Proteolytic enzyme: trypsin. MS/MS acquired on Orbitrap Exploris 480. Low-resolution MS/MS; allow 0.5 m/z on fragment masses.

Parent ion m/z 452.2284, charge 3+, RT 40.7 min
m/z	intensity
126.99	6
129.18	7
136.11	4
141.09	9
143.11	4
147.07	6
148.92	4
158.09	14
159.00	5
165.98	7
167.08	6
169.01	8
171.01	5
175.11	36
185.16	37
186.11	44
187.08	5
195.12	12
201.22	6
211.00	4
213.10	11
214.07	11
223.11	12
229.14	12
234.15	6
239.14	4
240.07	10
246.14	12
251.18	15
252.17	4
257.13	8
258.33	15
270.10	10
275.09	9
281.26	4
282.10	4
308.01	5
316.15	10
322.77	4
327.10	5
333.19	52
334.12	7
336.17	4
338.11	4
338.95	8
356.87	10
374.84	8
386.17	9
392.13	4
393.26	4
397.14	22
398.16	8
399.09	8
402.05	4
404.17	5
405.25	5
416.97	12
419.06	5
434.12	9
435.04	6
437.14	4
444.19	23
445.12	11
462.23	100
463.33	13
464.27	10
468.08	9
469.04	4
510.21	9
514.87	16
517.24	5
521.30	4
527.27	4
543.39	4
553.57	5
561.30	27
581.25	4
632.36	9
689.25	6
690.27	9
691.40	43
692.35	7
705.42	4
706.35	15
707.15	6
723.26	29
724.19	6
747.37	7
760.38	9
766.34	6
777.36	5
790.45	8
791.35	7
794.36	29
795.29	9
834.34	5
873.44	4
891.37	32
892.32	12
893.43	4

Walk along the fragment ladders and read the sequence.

A neutral mass of 1353.663 Da follows from the precursor at m/z 452.2284 with charge 3+.

y-ion series, C-terminus onward, starting at 19.018 (water plus a proton):
y1 175.11: +156.09 = R
y2 246.14: +71.03 = A
y3 333.19: +87.05 = S
y4 462.23: +129.04 = E
y5 561.30: +99.07 = V
y6 632.36: +71.06 = A
y7 747.37: +115.01 = D
y8 834.34: +86.97 = S
y9 891.37: +57.03 = G
Mass difference, last y ion to MH+: 463.30 = an unresolved gap

b series from the N-terminal end, starting value H+ (1.007):
b2 214.07: +213.06 = a gap, perhaps G + R, or N + V
b3 327.10: +113.03 = L/I
b5 521.30: +194.20 = a gap, perhaps G + H, or P + P
b7 723.26: +201.96 = a gap, perhaps A + M, or D + S, or T + T
b8 794.36: +71.10 = A

Joining the ladders at b 327.10 and y 891.37: 137.21 = H

That gives [213.06]LHGSDAVESAR; these steps do not settle the rest. Any L could be I.

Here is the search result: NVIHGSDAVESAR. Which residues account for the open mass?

The gap of 213.06 is NV, calculated 213.111.
Whole peptide: calculated 1353.664 Da, measured 1353.663.

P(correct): 99%
Fragment matches: 158.09: y1-NH3+, 175.11: y1+, 186.11: a2+, 214.07: b2+, 229.14: y2-NH3+, 246.14: y2+, 316.15: y3-NH3+, 327.10: b3+, 333.19: y3+, 444.19: y4-H2O+, 462.23: y4+, 463.33: y4+ isotope, 514.87: y10++, 521.30: b5+, 561.30: y5+, 632.36: y6+, 723.26: b7+, 724.19: b7+ isotope, 747.37: y7+, 794.36: b8+, 795.29: b8+ isotope, 834.34: y8+, 891.37: y9+, 892.32: y9+ isotope